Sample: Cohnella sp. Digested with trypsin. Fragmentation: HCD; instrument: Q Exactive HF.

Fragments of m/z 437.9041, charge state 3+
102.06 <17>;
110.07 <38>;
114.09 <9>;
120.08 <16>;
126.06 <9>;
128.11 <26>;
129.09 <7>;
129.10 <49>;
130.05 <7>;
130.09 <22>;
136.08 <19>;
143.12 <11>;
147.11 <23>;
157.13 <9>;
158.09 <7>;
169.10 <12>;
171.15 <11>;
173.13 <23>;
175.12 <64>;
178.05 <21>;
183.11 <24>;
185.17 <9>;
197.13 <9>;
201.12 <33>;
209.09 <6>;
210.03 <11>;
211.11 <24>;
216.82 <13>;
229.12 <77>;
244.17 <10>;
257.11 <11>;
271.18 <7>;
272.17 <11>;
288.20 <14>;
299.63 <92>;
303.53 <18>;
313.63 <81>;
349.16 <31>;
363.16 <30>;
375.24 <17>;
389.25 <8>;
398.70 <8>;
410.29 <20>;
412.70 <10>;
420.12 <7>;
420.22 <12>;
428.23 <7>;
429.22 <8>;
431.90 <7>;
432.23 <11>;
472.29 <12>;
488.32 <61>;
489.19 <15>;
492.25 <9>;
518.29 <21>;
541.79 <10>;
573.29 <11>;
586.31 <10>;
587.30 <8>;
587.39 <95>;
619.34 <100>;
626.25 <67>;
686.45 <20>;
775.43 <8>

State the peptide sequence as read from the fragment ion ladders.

Precursor neutral mass is 1310.690 Da (m/z 437.9041, charge state 3+).

The y series is read from the C-terminus and starts from water plus a proton (19.018):
y1 175.12: +156.10 = R
y2 288.20: +113.08 = L/I
y3 375.24: +87.04 = S
y4 488.32: +113.08 = L/I
y5 587.39: +99.07 = V
y6 686.45: +99.06 = V
Step from the final y ion to the whole peptide (MH+): 625.25 = a gap that this step does not resolve

Stepping through the b ions from the N-terminus, beginning from a proton (1.007):
b? 489.19: +488.18 = a gap that this step does not resolve
b? 626.25: +137.06 = H

The steps fix <488.18>HVVLSLR, where a mass stands for residues that they leave open. Each L may be isoleucine.

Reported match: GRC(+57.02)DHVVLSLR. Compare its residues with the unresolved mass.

488.18 = GRC(+57.02)D (calculated 488.180)
The peptide's calculated mass is 1310.688 Da.

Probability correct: 99%
Assigned peaks: 175.12 y1; 288.20 y2; 375.24 y3; 488.32 y4; 587.39 y5; 686.45 y6; 489.19 b4; 626.25 b5; 313.63 b5++; 363.16 b6++; 412.70 b7++; 158.09 y1-NH3; 271.18 y2-NH3; 431.90 p-H2O+++; 432.23 p-NH3+++; 110.07 imm. H